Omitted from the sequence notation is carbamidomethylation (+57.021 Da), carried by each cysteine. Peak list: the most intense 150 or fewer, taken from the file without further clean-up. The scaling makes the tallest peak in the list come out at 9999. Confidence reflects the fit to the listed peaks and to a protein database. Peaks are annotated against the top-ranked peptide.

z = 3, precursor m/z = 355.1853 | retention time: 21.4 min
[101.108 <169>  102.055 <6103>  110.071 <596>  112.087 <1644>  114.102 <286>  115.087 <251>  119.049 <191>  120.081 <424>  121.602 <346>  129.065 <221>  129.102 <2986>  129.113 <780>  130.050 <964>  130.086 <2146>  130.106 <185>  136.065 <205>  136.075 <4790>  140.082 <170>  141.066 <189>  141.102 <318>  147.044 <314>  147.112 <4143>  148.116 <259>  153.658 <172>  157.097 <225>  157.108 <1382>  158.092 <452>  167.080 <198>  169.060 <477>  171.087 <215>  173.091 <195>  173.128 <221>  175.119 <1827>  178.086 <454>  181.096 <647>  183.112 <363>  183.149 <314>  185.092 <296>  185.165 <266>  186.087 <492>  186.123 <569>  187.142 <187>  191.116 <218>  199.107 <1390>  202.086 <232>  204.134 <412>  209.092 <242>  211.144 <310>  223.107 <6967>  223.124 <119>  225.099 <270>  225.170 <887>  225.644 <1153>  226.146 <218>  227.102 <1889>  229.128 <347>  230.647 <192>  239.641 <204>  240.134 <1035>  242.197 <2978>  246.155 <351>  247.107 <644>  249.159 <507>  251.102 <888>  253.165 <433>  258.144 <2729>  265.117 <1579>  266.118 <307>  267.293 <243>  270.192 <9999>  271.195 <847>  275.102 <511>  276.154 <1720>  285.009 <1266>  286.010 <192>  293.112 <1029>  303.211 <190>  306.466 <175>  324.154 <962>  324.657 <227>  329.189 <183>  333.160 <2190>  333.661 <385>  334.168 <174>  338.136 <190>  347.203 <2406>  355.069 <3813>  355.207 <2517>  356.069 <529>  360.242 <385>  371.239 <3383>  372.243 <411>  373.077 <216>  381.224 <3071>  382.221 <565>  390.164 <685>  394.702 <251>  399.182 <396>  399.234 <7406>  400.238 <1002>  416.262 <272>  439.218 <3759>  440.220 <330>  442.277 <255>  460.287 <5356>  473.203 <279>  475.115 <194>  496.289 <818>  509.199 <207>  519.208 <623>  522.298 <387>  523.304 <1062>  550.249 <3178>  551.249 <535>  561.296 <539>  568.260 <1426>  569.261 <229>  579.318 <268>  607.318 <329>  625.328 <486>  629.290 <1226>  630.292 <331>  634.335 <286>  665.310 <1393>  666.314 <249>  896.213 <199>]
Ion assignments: {"147.11": "y1", "276.15": "y2", "439.22": "y3", "568.26": "y4", "665.31": "y5", "333.16": "y5++", "270.19": "b2", "399.23": "b3", "496.29": "b4", "625.33": "b5", "394.70": "b6++", "129.10": "y1-H2O", "130.09": "y1-NH3", "258.14": "y2-H2O", "550.25": "y4-H2O", "324.15": "y5-H2O++", "253.17": "b2-NH3", "381.22": "b3-H2O", "191.12": "b3-H2O++", "239.64": "b4-H2O++", "240.13": "b4-NH3++", "607.32": "b5-H2O", "129.11": "a1", "242.20": "a2", "371.24": "a3", "199.11": "internal EP-CO", "209.09": "internal EP-H2O", "227.10": "internal EP", "265.12": "internal EY-CO", "275.10": "internal EY-H2O", "293.11": "internal EY", "390.16": "internal PEY", "519.21": "internal EPEY", "101.11": "imm K", "102.06": "imm E", "112.09": "imm R-NH3", "136.08": "imm Y", "148.12": "y1 M+1", "266.12": "internal EY-CO M+1", "271.20": "b2 M+1", "324.66": "y5-H2O++ M+1", "333.66": "y5++ M+1", "372.24": "a3 M+1", "400.24": "b3 M+1", "440.22": "y3 M+1", "551.25": "y4-H2O M+1", "569.26": "y4 M+1", "666.31": "y5 M+1"}
Top candidate: RLEPEYEK (99%)
PTMs: none | Molecular formula: C47H74N12O16 | Error: -0.5 ppm | Matched intensity: 62% | Backbone bonds with an ion: 6 of 7 | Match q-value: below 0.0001 | Measured neutral mass: 1062.534 Da | Order taken from the database: R1-L2

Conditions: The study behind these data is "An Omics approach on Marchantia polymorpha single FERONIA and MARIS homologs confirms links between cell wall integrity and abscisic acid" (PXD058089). Organism(s): Marchantia polymorpha. The digest was prepared with trypsin. Instrument and fragmentation method: Q Exactive Plus, HCD.